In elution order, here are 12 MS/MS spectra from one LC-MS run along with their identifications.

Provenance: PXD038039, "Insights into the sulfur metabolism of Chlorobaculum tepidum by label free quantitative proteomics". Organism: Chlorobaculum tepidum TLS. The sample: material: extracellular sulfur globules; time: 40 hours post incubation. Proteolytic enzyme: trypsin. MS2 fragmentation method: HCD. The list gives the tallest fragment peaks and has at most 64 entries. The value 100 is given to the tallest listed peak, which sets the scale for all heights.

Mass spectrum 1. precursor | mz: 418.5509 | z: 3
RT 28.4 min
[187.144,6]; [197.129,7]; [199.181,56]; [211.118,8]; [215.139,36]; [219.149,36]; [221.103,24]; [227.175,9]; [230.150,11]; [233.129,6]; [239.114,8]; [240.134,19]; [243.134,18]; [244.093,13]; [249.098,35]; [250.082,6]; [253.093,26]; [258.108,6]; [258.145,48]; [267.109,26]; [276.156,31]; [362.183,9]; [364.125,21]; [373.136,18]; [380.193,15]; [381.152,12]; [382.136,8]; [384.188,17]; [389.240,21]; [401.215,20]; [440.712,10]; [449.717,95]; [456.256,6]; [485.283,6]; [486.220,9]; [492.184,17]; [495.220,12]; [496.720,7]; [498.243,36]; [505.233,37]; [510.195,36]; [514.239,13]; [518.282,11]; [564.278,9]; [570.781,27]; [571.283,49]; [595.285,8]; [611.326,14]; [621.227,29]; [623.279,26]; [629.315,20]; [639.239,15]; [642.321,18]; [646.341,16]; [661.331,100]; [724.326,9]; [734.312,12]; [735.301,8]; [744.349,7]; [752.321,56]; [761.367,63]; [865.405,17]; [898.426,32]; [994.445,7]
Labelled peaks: 199.181 [a2]; 227.175 [b2]; 258.145 [y2-18]; 276.156 [y2]; 362.183 [int LEH-18]; 364.125 [int EHD-18]; 373.136 [int DQE]; 380.193 [int LEH]; 381.152 [int HDQ]; 382.136 [int EHD]; 389.240 [y3]; 440.712 [y7-18^2+]; 449.717 [y7^2+]; 486.220 [int DQEL]; 495.220 [int LEHD]; 505.233 [y8-18^2+]; 510.195 [int EHDQ]; 514.239 [y8^2+]; 518.282 [y4]; 570.781 [y9^2+]; 629.315 [y5-17]; 646.341 [y5]; 744.349 [y6-17]; 761.367 [y6]; 865.405 [b7]; 898.426 [y7]
Proposed peptide: LLEHDQELEK - 99%
Precursor mass error: +0.7 ppm
Matched intensity: 46%
Cleavages seen: 8 of 9
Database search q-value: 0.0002
Measured neutral mass: 1252.631 Da
Order not shown by the fragments: E9-K10

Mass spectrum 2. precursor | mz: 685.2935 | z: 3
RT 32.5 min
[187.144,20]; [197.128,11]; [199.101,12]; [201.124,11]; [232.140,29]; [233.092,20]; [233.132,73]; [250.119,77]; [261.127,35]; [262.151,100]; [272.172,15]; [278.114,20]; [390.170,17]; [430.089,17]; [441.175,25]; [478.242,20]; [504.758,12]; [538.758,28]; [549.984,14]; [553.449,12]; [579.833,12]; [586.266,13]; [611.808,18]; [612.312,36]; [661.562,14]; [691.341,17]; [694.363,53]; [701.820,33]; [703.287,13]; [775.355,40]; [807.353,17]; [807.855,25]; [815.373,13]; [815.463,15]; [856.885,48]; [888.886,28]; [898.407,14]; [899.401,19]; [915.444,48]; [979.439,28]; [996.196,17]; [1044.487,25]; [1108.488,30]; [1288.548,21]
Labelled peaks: 250.119 [a2]; 262.151 [y2]; 278.114 [b2]; 441.175 [b3]; 538.758 [y9^2+]; 691.341 [y6]; 775.355 [y14-64^2+]; 807.353 [y14^2+]; 807.855 [y14^2+ M+1]; 856.885 [y15-64^2+]; 888.886 [y15^2+]
Proposed peptide: NYYFAM(ox)GDNRDNSLDSR - 90%
Precursor mass error: -0.4 ppm
Matched intensity: 37%
Cleavages seen: 5 of 16
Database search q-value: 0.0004
Measured neutral mass: 2052.859 Da
Order not shown by the fragments: N1-Y2, F4-D8, N9-D11, N12-D15, S16-R17

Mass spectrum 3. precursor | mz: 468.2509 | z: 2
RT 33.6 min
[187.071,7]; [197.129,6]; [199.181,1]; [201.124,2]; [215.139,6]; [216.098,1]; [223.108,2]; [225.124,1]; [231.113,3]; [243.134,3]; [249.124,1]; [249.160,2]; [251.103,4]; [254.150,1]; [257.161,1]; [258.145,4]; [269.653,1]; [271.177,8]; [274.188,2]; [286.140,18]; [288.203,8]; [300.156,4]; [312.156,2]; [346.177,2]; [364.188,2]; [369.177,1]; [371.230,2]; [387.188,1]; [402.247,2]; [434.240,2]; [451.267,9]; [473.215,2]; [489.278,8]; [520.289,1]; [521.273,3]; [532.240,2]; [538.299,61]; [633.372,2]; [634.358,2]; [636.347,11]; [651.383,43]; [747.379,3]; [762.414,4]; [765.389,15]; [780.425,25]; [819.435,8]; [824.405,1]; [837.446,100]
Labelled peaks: 257.161 [y2-17]; 274.188 [y2]; 300.156 [b3]; 402.247 [y3]; 489.278 [y4]; 636.347 [y5]; 747.379 [y6-18]; 765.389 [y6]
Proposed peptide: GIEFSQVR - 90%
Precursor mass error: +0.0 ppm
Matched intensity: 11%
Cleavages seen: 5 of 7
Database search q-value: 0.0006
Measured neutral mass: 934.487 Da
Order not shown by the fragments: G1-I2, V7-R8
Likely interfering peptide: VGEISYIR (2+, m/z 468.76): 286.140 [b3]; 288.203 [y2]; 451.267 [y3]; 538.299 [y4]; 651.383 [y5]; 780.425 [y6]; 837.446 [y7]

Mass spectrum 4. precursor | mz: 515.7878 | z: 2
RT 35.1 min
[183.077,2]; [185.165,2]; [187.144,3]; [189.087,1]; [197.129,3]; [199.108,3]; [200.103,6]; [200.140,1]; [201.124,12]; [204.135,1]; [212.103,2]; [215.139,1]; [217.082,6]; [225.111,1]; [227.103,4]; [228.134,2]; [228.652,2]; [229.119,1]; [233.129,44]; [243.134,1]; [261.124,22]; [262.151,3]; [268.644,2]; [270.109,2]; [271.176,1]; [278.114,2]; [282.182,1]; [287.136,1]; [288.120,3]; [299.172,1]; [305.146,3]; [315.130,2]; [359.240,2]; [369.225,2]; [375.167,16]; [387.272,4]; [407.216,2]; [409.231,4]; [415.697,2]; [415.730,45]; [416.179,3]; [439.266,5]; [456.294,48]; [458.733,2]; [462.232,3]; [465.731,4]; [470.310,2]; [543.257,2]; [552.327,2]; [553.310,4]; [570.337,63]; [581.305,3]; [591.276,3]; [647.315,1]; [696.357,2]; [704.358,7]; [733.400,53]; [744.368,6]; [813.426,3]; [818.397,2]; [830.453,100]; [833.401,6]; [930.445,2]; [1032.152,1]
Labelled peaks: 201.124 [b2]; 212.103 [int NP]; 228.652 [y4^2+]; 233.129 [int PY-28]; 261.124 [int PY]; 271.176 [y2-17]; 278.114 [int YN]; 282.182 [int PAL]; 359.240 [y3]; 375.167 [int PYN]; 407.216 [y7-17^2+]; 415.730 [y7^2+]; 439.266 [y4-17]; 456.294 [y4]; 543.257 [int PYNPA]; 553.310 [y5-17]; 570.337 [y5]; 733.400 [y6]; 813.426 [y7-17]; 830.453 [y7]
Proposed peptide: SLPYNPALR - 99%
Precursor mass error: +0.3 ppm
Matched intensity: 79%
Cleavages seen: 5 of 8
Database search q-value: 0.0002
Measured neutral mass: 1029.561 Da
Order not shown by the fragments: S1-L2, A7-R9

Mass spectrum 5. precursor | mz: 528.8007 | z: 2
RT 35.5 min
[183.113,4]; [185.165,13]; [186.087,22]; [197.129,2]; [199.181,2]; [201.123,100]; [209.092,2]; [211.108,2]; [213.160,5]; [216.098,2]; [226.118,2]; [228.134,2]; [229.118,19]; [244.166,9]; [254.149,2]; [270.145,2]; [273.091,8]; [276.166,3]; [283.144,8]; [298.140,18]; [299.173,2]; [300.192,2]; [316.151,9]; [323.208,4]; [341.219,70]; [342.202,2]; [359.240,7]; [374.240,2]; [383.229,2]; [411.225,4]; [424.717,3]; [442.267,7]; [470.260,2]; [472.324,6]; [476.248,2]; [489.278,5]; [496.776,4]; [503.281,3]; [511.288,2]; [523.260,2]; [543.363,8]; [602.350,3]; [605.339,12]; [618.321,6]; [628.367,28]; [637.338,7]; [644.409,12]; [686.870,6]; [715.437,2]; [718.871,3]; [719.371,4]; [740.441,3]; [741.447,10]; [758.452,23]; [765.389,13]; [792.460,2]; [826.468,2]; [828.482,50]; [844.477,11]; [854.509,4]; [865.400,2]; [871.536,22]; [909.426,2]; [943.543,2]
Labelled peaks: 185.165 [int IV-28]; 201.123 [a2]; 211.108 [b2-18]; 213.160 [int IV]; 229.118 [b2]; 244.166 [y2]; 298.140 [b3-18]; 300.192 [int SIV]; 316.151 [b3]; 323.208 [y3-18]; 341.219 [y3]; 411.225 [b4-18]; 442.267 [y4]; 511.288 [y5-18]; 628.367 [y6]; 741.447 [y7]; 828.482 [y8]
Proposed peptide: DISIVSTPPK - 99%
Precursor mass error: +0.5 ppm
Matched intensity: 59%
Cleavages seen: 6 of 9
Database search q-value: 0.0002
Measured neutral mass: 1055.587 Da
Order not shown by the fragments: D1-I2, V5-S6, P9-K10

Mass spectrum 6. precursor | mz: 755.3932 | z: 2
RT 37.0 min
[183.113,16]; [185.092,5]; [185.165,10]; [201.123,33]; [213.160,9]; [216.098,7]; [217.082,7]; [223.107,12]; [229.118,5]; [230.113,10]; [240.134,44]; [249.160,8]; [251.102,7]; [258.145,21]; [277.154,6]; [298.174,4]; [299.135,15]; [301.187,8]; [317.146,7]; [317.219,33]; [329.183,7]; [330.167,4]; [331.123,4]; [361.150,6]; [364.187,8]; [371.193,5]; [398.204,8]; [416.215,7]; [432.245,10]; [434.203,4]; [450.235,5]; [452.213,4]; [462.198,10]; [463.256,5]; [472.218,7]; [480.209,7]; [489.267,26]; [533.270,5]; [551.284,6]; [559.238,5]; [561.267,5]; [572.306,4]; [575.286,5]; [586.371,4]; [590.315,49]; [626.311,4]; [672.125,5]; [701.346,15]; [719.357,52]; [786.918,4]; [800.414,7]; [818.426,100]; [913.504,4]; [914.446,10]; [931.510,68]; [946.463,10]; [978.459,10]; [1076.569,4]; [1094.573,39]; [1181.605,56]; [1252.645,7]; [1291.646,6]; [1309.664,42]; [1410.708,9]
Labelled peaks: 183.113 [b2-18]; 185.165 [int IV-28]; 201.123 [b2]; 213.160 [int IV]; 216.098 [int GAS]; 223.107 [int SY-28]; 229.118 [int VE]; 230.113 [int TGA]; 240.134 [b3-18]; 249.160 [int YI-28]; 251.102 [int SY]; 258.145 [b3]; 277.154 [int YI]; 301.187 [a4]; 317.146 [int TGAS]; 317.219 [y3]; 329.183 [b4]; 330.167 [int VET]; 331.123 [int TGDG]; 364.187 [int SYI]; 398.204 [b5-18]; 416.215 [b5]; 432.245 [y4]; 463.256 [int SYIV]; 489.267 [y5]; 561.267 [b6-18]; 572.306 [y6-18]; 590.315 [y6]; 701.346 [y7-18]; 719.357 [y7]; 800.414 [y8-18]; 818.426 [y8]; 913.504 [y9-18]; 931.510 [y9]; 1076.569 [y10-18]; 1094.573 [y10]; 1181.605 [y11]; 1252.645 [y12]; 1291.646 [y13-18]; 1309.664 [y13]; 1410.708 [y14]
Proposed peptide: VTGASYIVETGDGLK - 99%
Precursor mass error: -0.3 ppm
Matched intensity: 84%
Cleavages seen: 12 of 14
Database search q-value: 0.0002
Measured neutral mass: 1508.772 Da
Order not shown by the fragments: G13-K15

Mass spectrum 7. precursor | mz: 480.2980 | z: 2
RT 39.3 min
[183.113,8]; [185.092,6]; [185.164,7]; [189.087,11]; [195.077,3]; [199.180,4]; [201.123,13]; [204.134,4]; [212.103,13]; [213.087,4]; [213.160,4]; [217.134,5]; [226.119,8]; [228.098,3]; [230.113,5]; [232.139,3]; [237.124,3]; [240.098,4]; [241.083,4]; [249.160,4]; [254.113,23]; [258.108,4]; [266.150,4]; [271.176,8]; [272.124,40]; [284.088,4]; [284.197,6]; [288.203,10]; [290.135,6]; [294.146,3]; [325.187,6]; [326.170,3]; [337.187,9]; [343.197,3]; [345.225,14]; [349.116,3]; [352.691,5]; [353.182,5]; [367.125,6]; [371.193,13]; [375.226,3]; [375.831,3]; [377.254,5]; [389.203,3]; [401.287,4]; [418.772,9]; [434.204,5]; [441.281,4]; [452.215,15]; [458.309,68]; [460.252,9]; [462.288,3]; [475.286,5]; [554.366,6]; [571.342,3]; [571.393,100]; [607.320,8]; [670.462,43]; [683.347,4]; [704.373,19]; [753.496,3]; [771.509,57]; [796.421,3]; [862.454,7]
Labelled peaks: 183.113 [int TV-18]; 185.164 [int VI-28]; 189.087 [b2]; 201.123 [int TV]; 213.160 [int VI]; 271.176 [y2-17]; 272.124 [b3-18]; 284.197 [int IGI]; 288.203 [y2]; 290.135 [b3]; 371.193 [b4-18]; 377.254 [y7-18^2+]; 389.203 [b4]; 401.287 [y3]; 441.281 [y4-17]; 458.309 [y4]; 554.366 [y5-17]; 571.393 [y5]; 670.462 [y6]; 753.496 [y7-18]; 771.509 [y7]
Proposed peptide: STTVIGIIR - 99%
Precursor mass error: +0.3 ppm
Matched intensity: 62%
Cleavages seen: 6 of 8
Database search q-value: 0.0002
Measured neutral mass: 958.581 Da
Order not shown by the fragments: S1-T2, I8-R9

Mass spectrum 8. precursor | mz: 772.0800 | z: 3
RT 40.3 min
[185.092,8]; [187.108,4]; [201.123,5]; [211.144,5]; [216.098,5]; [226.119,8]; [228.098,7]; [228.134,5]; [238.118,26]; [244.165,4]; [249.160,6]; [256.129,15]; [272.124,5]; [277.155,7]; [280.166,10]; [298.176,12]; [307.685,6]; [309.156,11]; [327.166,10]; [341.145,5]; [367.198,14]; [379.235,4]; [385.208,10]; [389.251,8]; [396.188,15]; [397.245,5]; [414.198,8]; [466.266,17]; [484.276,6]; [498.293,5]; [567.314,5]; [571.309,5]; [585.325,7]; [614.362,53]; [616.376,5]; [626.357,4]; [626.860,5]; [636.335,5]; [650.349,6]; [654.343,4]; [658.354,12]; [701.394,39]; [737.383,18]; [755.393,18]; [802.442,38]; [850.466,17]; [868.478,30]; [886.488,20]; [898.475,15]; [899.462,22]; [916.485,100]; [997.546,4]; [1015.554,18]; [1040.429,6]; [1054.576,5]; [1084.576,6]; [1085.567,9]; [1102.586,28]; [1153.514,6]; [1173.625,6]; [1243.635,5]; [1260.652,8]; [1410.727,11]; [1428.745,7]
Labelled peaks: 185.092 [b2]; 187.108 [int SV]; 201.123 [int LS]; 211.144 [int PL]; 216.098 [int NT]; 226.119 [int PQ]; 238.118 [int PAS-18]; 256.129 [int PAS]; 280.166 [b3-18]; 298.176 [b3]; 307.685 [y5^2+]; 309.156 [int PQT-18]; 327.166 [int PQT]; 367.198 [b4-18]; 385.208 [b4]; 389.251 [y3]; 397.245 [int PLSV]; 414.198 [int TSPQ]; 466.266 [b5-18]; 484.276 [b5]; 498.293 [int PLSVT]; 567.314 [b6-18]; 585.325 [b6]; 614.362 [y5]; 654.343 [b7-18]; 701.394 [y6]; 755.393 [b8-18]; 802.442 [y7]; 868.478 [b9-18]; 886.488 [b9]; 898.475 [y8-18]; 899.462 [y8-17]; 916.485 [y8]; 997.546 [y9-18]; 1015.554 [y9]; 1054.576 [b11]; 1084.576 [y10-18]; 1085.567 [y10-17]; 1102.586 [y10]; 1173.625 [y11]; 1243.635 [y12-17]; 1260.652 [y12]; 1410.727 [y14-18]; 1428.745 [y14]
Proposed peptide: SPLSVTSTLPASASVNTSPQTIR - 99%
Precursor mass error: +0.2 ppm
Matched intensity: 82%
Cleavages seen: 15 of 22
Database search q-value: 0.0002
Measured neutral mass: 2313.218 Da
Order not shown by the fragments: S1-P2, S7-L9, P10-A11, P19-Q20, T21-R23

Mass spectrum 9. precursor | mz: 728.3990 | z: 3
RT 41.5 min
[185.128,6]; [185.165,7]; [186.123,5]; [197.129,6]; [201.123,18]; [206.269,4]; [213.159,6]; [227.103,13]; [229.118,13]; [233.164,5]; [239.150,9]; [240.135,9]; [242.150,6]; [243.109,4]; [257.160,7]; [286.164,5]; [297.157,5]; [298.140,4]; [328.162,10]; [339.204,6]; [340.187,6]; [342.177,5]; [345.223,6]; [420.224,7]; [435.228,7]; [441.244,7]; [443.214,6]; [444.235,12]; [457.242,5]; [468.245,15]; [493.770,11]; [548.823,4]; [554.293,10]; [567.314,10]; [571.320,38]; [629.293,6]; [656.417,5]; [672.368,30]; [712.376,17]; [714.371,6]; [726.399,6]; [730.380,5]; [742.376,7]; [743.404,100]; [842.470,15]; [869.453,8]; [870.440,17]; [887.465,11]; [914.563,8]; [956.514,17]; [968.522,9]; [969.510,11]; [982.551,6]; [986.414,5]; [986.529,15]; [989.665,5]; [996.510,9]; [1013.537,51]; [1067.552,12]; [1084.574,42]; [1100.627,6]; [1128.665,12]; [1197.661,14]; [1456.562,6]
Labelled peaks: 185.128 [int IA]; 185.165 [int VI-28]; 213.159 [int VI]; 227.103 [int PE]; 239.150 [b2-18]; 240.135 [b2-17]; 242.150 [int LQ]; 243.109 [int AGN]; 257.160 [b2]; 286.164 [y5^2+]; 298.140 [int PEA]; 340.187 [int PEL]; 342.177 [int AGNV]; 345.223 [y3]; 420.224 [b3]; 435.228 [b7-18^2+]; 444.235 [b7^2+]; 457.242 [y4-17]; 468.245 [int PELQ]; 493.770 [b8^2+]; 554.293 [y5-17]; 567.314 [int PELQV]; 571.320 [y5]; 629.293 [b5-17]; 672.368 [y6]; 712.376 [b13-17^2+]; 742.376 [b6-17]; 743.404 [y7]; 842.470 [y8]; 869.453 [b7-18]; 870.440 [b7-17]; 887.465 [b7]; 956.514 [y9]; 968.522 [b8-18]; 969.510 [b8-17]; 986.529 [b8]; 996.510 [y10-17]; 1013.537 [y10]; 1067.552 [y11-17]; 1084.574 [y11]; 1197.661 [y12]
Proposed peptide: QKYPELQVIAGNVATPEAVR - 99%
Precursor mass error: +0.3 ppm
Matched intensity: 79%
Cleavages seen: 12 of 19
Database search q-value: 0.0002
Measured neutral mass: 2182.175 Da
Order not shown by the fragments: Q1-K2, P4-Q7, P16-E17, A18-R20

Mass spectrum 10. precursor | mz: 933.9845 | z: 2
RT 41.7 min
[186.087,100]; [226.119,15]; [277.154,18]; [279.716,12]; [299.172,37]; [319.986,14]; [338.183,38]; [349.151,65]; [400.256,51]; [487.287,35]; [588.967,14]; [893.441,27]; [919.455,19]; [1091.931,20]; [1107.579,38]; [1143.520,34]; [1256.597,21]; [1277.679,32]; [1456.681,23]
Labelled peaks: 186.087 [b2]; 277.154 [int YL]; 299.172 [int LQG]; 349.151 [b3]; 400.256 [y4]; 487.287 [y5]; 893.441 [y9]; 1107.579 [y11]; 1277.679 [y13]
Proposed peptide: GQYLQGITISSTMSPGVK - 90%
Precursor mass error: -0.7 ppm
Matched intensity: 66%
Cleavages seen: 7 of 17
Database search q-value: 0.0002
Measured neutral mass: 1865.954 Da
Order not shown by the fragments: G1-Q2, L4-Q5, G6-I7, T8-I9, S10-M13, P15-K18

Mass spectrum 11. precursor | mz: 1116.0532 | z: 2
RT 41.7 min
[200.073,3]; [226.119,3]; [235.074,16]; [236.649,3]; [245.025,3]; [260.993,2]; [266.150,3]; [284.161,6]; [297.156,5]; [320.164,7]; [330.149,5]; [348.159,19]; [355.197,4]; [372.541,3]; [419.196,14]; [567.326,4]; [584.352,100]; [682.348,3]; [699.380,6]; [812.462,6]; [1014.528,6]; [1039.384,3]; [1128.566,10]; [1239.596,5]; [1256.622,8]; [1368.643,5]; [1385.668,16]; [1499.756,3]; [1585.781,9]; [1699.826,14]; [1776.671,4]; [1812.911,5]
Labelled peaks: 226.119 [int PQ]; 235.074 [b2]; 284.161 [b3-64]; 297.156 [int PQA]; 320.164 [a3]; 330.149 [b3-18]; 348.159 [b3]; 355.197 [b4-64]; 419.196 [b4]; 567.326 [y5-17]; 584.352 [y5]; 682.348 [y6-17]; 699.380 [y6]; 812.462 [y7]; 1014.528 [y9]; 1128.566 [y10]; 1239.596 [y11-17]; 1256.622 [y11]; 1368.643 [y12-17]; 1385.668 [y12]; 1585.781 [y14]; 1699.826 [y15]; 1812.911 [y16]
Proposed peptide: M(ox)SLAINSIEQNSDIDPQALR - 99%
Precursor mass error: +0.8 ppm
Matched intensity: 92%
Cleavages seen: 12 of 19
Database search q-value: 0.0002
Measured neutral mass: 2230.092 Da
Order not shown by the fragments: M1-S2, S7-I8, S12-D13, P16-R20

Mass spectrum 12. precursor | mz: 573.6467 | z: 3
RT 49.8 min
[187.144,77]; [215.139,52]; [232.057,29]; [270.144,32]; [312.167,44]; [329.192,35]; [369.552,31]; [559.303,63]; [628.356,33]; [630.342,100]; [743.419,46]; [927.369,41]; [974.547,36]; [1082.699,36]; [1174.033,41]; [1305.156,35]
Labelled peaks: 187.144 [a2]; 215.139 [b2]; 312.167 [y3-17]; 329.192 [y3]; 559.303 [y5]; 630.342 [y6]; 743.419 [y7]
Proposed peptide: TIAGSAASFAVLAVMPGR - 90%
Precursor mass error: -0.1 ppm
Matched intensity: 57%
Cleavages seen: 5 of 17
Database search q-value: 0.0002
Measured neutral mass: 1717.918 Da
Order not shown by the fragments: T1-I2, A3-V11, V14-M15, P16-R18